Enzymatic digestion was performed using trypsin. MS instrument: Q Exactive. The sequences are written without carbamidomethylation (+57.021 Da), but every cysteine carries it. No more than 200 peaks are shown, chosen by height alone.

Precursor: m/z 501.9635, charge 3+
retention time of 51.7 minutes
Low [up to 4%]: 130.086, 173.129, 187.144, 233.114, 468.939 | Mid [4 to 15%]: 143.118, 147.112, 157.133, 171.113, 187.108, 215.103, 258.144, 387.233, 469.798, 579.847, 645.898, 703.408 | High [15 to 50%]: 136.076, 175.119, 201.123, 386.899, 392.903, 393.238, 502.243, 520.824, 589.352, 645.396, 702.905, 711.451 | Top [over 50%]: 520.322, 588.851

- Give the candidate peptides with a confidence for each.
  VDLHTARPGIVIGR
ID confidence: 0.99

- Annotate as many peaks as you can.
  175.12 y1, 711.45 y7, 469.80 y9^2, 520.32 y10^2, 588.85 y11^2, 392.90 y11^3, 645.40 y12^2, 702.91 y13^2, 468.94 y13^3, 215.10 b2, 579.85 y11-H2O^2, 187.11 a2, 143.12 int. GI-CO, 171.11 int. GI, 393.24 y11^3+i, 520.82 y10^2+i, 589.35 y11^2+i, 645.90 y12^2+i, 703.41 y13^2+i